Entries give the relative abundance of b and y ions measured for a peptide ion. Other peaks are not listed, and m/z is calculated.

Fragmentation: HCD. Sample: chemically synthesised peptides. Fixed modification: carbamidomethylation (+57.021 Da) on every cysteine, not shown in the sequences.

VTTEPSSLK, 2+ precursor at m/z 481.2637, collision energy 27
147.113 2 y1
201.123 30 b2
266.160 2 y5 2+
347.229 1 y3
381.206 5 y7 2+
431.214 2 b4
431.729 6 y8 2+
434.261 1 y4
531.314 49 y5
615.298 1 b6
660.356 15 y6
761.404 100 y7
862.452 41 y8

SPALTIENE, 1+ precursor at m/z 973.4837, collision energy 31
185.092 17 b2
256.129 100 b3
262.103 12 y2
369.213 43 b4
391.146 10 y3
470.261 61 b5
583.345 23 b6
712.388 14 b7

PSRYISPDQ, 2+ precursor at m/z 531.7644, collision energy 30
147.076 100 y1
185.092 9 b2
262.103 13 y2
309.174 3 b5 2+
341.193 7 b3
352.690 20 b6 2+
359.156 61 y3
401.216 14 b7 2+
446.188 25 y4
458.730 72 b8 2+
504.257 12 b4
617.341 46 b5
704.373 96 b6
916.452 81 b8
965.469 10 y8

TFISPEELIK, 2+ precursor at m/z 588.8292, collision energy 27
147.113 6 y1
249.123 92 b2
362.207 15 b3
364.713 9 y6 2+
449.239 7 b4
464.771 3 y8 2+
502.324 2 y4
538.305 3 y9 2+
728.419 44 y6
815.451 89 y7
928.535 100 y8
1075.603 2 y9

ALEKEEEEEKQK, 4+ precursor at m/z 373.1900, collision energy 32
147.113 100 y1
185.128 52 b2
202.137 10 y3 2+
266.658 12 y4 2+
275.171 98 y2
392.863 13 y9 3+
403.266 69 y3
460.222 23 y7 2+
473.572 13 y11 3+
524.743 29 y8 2+
532.309 48 y4
588.791 54 y9 2+
653.312 15 y10 2+
661.352 42 y5
790.394 37 y6
919.437 31 y7
1048.479 52 y8

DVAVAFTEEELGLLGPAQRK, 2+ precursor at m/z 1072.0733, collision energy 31
147.113 3 y1
215.103 32 b2
286.140 100 b3
303.214 5 y2
385.208 46 b4
431.272 4 y3
456.245 35 b5
599.362 23 y5
603.314 13 b6
655.875 2 y12 2+
656.384 80 y6
704.361 8 b7
720.396 3 y13 2+
769.468 37 y7
770.920 15 y14 2+
833.404 4 b8
844.454 28 y15 2+
879.973 41 y16 2+
882.552 15 y8
929.507 17 y17 2+
939.573 59 y9
962.447 8 b9
965.026 28 y18 2+
1014.560 8 y19 2+
1052.657 37 y10
1091.489 9 b10
1181.700 26 y11
1204.573 4 b11
1261.595 7 b12
1310.743 37 y12
1374.679 3 b13
1439.785 37 y13
1540.833 60 y14
1687.901 49 y15
1758.938 54 y16
1858.007 4 y17
1929.044 1 y18

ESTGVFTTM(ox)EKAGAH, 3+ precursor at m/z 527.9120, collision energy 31
156.077 29 y1
217.082 5 b2
227.114 2 y2
284.135 4 y3
355.172 6 y4
375.151 1 b4
380.176 7 y7 2+
430.700 26 y8 2+
474.219 1 b5
481.224 38 y9 2+
483.267 6 y5
554.758 100 y10 2+
604.292 13 y11 2+
612.310 7 y6
632.803 20 y12 2+
683.327 9 y13 2+
726.843 2 y14 2+
759.345 6 y7
860.393 9 y8
961.441 6 y9
1108.509 3 y10